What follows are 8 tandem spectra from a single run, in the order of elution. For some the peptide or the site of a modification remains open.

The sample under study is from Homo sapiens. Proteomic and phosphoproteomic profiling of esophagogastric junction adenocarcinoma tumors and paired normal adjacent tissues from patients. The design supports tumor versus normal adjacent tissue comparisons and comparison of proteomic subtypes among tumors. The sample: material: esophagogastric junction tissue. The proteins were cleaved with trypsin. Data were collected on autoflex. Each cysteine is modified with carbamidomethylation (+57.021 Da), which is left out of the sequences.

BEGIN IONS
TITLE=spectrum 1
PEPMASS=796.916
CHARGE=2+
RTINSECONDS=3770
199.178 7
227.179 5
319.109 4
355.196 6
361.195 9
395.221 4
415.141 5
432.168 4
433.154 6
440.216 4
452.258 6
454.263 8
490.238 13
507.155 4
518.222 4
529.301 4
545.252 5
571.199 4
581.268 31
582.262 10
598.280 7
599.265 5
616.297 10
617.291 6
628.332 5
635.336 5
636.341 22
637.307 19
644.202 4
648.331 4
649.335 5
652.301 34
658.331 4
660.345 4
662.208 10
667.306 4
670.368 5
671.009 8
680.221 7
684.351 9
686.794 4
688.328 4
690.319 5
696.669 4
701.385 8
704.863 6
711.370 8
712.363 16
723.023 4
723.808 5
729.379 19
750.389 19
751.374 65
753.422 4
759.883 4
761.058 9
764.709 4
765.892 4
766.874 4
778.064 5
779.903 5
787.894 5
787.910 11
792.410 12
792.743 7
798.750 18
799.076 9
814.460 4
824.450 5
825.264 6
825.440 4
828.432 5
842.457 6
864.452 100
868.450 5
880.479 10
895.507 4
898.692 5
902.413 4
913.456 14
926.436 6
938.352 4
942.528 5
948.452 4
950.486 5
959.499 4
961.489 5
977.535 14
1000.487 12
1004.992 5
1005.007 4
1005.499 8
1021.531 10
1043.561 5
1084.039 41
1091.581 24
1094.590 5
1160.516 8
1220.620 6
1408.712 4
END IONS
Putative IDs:
  LASTENIIVASFDGR [almost certain, 99%]
Calculated mass: 1591.8206 Da
Matched intensity: 42%
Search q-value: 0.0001
Labelled peaks:
mz,ion
355.196,b4-H2O
581.268,y5
598.280,b6-H2O
599.265,b6-NH3
616.297,b6
652.301,y6
701.385,a7
704.863,y13++
711.370,b7-H2O
712.363,b7-NH3
729.379,b7
751.374,y7
787.910,prec-H2O++
814.460,a8
824.450,b8-H2O
825.440,b8-NH3
842.457,b8
864.452,y8
977.535,y9
1091.581,y10
1220.620,y11
1408.712,y13

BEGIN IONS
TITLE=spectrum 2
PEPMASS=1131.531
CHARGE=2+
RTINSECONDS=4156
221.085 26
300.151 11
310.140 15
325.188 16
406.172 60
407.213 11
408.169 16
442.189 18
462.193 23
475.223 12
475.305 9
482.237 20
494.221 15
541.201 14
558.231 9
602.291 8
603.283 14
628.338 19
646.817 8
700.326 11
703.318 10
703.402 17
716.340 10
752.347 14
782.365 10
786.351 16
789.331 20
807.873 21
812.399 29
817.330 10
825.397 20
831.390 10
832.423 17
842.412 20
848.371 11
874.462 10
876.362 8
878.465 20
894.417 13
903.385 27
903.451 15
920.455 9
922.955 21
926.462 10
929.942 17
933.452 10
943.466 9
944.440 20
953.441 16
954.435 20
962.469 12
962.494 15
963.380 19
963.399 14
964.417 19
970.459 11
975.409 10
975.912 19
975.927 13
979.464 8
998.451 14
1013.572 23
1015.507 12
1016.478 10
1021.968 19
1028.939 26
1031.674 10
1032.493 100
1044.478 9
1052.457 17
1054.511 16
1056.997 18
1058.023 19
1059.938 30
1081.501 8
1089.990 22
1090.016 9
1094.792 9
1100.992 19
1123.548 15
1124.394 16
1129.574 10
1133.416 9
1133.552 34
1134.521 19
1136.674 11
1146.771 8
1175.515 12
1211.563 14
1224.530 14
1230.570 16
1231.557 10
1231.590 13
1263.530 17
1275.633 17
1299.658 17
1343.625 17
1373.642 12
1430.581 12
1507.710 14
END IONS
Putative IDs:
  LTEQVFNEAPGISCNPVQGAM [highly likely, 90%]
Calculated mass: 2261.0457 Da
Matched intensity: 18%
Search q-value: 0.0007
Labelled peaks:
mz,ion
406.172,y4
602.291,y6
716.340,y7
832.423,b7
876.362,y8
943.466,b8-H2O
944.440,b8-NH3
963.399,y9
1032.493,b9
1129.574,b10
1230.570,y12
1299.658,b12

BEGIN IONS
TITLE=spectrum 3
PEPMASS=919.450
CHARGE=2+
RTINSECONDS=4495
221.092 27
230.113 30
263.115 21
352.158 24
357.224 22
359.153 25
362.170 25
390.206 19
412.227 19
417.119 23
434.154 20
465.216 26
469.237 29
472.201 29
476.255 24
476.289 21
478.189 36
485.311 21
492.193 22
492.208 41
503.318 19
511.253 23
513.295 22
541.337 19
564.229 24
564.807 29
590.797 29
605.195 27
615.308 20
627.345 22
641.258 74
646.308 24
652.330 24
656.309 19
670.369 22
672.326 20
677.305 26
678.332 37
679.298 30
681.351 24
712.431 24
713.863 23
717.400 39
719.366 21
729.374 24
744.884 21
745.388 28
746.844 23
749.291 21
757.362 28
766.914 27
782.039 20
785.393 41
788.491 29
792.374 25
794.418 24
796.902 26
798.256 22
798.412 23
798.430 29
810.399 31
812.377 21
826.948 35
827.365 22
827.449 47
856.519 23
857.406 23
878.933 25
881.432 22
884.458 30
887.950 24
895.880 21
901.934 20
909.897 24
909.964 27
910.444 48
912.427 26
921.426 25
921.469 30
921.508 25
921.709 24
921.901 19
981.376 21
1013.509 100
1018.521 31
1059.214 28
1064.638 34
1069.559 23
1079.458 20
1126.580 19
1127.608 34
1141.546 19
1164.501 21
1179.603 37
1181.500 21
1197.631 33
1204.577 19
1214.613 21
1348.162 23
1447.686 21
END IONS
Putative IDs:
  LVVTQEDVELAYQEAM [almost certain, 99%]
Calculated mass: 1836.8815 Da
Matched intensity: 18%
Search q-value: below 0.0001
Labelled peaks:
mz,ion
221.092,y2
478.189,y4
541.337,b5
641.258,y5
670.369,b6
785.393,b7
884.458,b8
910.444,prec-H2O++
1013.509,b9
1126.580,b10
1179.603,b11-H2O
1197.631,b11

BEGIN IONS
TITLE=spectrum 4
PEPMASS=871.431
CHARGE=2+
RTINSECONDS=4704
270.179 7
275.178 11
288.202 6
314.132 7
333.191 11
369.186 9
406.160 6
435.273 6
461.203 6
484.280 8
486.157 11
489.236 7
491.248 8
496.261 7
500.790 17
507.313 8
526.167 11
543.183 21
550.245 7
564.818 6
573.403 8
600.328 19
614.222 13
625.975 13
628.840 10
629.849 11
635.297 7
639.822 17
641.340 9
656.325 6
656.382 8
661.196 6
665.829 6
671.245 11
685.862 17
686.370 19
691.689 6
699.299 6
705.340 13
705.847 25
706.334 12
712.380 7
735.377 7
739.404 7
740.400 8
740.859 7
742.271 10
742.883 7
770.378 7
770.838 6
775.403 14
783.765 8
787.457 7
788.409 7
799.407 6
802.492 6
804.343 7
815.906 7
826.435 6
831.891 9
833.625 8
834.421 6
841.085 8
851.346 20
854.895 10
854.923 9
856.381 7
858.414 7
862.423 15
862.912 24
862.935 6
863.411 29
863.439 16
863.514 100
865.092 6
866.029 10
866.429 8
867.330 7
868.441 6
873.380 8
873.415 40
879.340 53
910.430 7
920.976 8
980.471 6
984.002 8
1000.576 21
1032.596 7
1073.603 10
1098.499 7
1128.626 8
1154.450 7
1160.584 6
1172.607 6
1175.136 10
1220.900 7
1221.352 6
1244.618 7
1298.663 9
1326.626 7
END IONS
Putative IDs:
  CEVN(-nh3)GAGAHPLFAFLR [about even, 50%]
  something else [about even, 50%]
Labelled peaks:
mz,ion
288.202,y2
435.273,y3
486.157,b4
500.790,y8++
526.167,b5-NH3
543.183,b5
564.818,y10++
600.328,y11++
614.222,b6
628.840,y12++
671.245,b7
742.271,b8
851.346,a9
862.423,prec-H2O++
862.912,prec-NH3++
863.411,prec-NH3++ 13C
863.514,y7
879.340,b9
1000.576,y8
1128.626,y10

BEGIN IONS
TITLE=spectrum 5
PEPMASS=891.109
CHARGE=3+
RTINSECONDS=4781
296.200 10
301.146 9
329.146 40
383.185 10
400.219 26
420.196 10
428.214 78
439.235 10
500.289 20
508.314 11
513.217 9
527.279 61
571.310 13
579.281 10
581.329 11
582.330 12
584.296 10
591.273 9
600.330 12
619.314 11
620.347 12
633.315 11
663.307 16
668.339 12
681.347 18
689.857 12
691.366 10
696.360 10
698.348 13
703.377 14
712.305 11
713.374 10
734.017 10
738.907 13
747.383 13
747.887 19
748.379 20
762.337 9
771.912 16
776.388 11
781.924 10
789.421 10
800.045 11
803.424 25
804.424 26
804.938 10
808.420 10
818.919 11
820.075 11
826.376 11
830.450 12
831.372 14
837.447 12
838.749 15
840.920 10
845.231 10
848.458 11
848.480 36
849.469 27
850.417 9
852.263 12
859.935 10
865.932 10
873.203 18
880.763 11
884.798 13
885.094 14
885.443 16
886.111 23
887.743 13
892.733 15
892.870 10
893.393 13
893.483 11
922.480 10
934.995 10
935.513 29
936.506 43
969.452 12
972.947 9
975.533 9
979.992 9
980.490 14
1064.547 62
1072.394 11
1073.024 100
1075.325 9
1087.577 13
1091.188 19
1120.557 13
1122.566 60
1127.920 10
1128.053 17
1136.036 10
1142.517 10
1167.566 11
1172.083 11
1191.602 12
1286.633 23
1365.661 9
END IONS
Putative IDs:
  VN(deam)NVVWDLDRPLEEDCTLELLK [about even, 60%]
  VNN(deam)VVWDLDRPLEEDCTLELLK [less likely, 30%]
Too few site-determining ions to place the modification firmly.
Labelled peaks under the best match:
mz,ion
301.146,a3
329.146,b3
400.219,a4
428.214,b4
527.279,b5
713.374,b6
776.388,b13++
808.420,y13++
840.920,b14++
865.932,y14++
885.094,prec-H2O+++
885.443,prec-NH3+++
922.480,y15++
969.452,b16-H2O++
979.992,y16++
980.490,y16++ 13C
1073.024,y17++
1120.557,y9
1122.566,y18++
1172.083,y19++
1286.633,y21++

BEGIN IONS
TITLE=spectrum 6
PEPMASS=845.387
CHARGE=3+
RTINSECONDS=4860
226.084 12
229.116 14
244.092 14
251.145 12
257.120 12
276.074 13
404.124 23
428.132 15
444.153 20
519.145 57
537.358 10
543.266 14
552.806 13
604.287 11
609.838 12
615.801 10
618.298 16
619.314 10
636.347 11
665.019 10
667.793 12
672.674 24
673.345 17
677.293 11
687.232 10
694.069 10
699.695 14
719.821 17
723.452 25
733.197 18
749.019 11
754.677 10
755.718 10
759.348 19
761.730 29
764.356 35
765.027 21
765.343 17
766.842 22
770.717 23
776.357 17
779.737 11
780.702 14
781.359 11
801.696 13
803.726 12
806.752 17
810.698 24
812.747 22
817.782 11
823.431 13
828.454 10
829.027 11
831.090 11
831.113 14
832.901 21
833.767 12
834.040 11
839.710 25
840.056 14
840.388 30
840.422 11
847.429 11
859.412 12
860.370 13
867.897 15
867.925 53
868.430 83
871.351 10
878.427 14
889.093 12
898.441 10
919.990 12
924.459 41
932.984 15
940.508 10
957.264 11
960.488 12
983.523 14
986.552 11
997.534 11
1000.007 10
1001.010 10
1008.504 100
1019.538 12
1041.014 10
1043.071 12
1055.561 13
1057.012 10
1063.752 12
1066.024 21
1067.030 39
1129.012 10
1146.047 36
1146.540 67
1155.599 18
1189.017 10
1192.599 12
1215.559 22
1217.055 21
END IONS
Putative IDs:
  NECDPALALLSDYVLHN(deam)SNTMR [about even, 45%]
  NECDPALALLSDYVLHNSN(deam)TMR [less likely, 30%]
  something else [less likely, 25%]
Too few site-determining ions to place the modification firmly.
Labelled peaks under the best match:
mz,ion
226.084,b2-H2O
244.092,b2
404.124,b3
444.153,CDPA internal
519.145,b4
618.298,y10++
687.232,b6
764.356,y20+++
839.710,prec-NH3+++
859.412,y15-NH3++
860.370,y7
867.925,y15++
868.430,y15++ 13C
871.351,b8
924.459,y16++
1000.007,y18-NH3++
1008.504,y18++
1057.012,y19-H2O++
1066.024,y19++
1146.047,y20++
1146.540,y20++ 13C

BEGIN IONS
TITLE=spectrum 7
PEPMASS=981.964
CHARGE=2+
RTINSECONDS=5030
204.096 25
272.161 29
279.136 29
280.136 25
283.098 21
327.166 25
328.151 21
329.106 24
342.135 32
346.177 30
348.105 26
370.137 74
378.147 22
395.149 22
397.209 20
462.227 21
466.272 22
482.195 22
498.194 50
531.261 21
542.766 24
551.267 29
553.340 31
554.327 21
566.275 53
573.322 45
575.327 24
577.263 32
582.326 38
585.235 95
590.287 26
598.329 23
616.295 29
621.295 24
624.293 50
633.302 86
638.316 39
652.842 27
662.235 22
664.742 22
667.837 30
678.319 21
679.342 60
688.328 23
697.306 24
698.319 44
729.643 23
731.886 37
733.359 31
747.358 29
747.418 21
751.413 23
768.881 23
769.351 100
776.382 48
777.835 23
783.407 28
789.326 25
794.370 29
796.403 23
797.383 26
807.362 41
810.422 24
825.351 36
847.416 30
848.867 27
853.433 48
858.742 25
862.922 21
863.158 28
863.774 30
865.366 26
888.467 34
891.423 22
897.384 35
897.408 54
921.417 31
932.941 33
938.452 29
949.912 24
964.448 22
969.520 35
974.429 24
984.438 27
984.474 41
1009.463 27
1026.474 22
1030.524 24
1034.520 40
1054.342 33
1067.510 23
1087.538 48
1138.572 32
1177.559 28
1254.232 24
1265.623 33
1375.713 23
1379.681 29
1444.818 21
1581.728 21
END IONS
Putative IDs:
  SGSISYTELQQALSQMGY [highly likely, 90%]
Calculated mass: 1961.9041 Da
Matched intensity: 24%
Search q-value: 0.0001
Labelled peaks:
mz,ion
204.096,a3
272.161,ALS internal
327.166,b4-H2O
370.137,y3
498.194,y4
577.263,b6-H2O
585.235,y5
678.319,b7-H2O
698.319,y6
769.351,y7
807.362,b8-H2O
825.351,b8
897.408,y8
938.452,b9
1138.572,y10
1177.559,b11-NH3
1265.623,b12

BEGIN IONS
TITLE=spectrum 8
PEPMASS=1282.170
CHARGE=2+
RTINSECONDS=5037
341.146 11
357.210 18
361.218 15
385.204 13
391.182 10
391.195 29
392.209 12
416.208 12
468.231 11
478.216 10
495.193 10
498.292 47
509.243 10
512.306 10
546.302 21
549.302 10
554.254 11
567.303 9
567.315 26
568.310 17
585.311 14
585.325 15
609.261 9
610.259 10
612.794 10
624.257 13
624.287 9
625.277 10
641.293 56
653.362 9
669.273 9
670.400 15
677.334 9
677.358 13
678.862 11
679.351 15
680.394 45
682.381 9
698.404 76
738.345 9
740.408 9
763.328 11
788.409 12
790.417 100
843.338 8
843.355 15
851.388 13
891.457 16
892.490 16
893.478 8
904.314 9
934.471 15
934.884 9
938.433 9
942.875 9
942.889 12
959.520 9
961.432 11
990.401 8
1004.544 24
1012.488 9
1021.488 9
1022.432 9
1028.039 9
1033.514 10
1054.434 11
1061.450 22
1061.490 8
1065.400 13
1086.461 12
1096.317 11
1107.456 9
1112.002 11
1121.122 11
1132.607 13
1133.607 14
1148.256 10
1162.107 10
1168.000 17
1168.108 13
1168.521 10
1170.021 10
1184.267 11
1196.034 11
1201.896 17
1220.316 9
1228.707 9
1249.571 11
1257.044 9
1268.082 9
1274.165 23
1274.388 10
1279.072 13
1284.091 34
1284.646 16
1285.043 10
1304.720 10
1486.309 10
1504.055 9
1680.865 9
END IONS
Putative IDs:
  DIGVISLPYTSN(deam)GLQITPFGQSVR [more likely than not, 75%]
  DIGVISLPYTSNGLQITPFGQSVR with an M+1 precursor [less likely, 10%]
  something else [less likely, 15%]
Labelled peaks under the best match:
mz,ion
357.210,a4
361.218,y3
385.204,b4
498.292,b5
546.302,y5
567.315,b6-H2O
585.325,b6
680.394,b7-H2O
698.404,b7
790.417,y7
891.457,y8
1004.544,y9
1033.514,y19++
1132.607,y10
1133.607,y10 13C
1168.108,y22++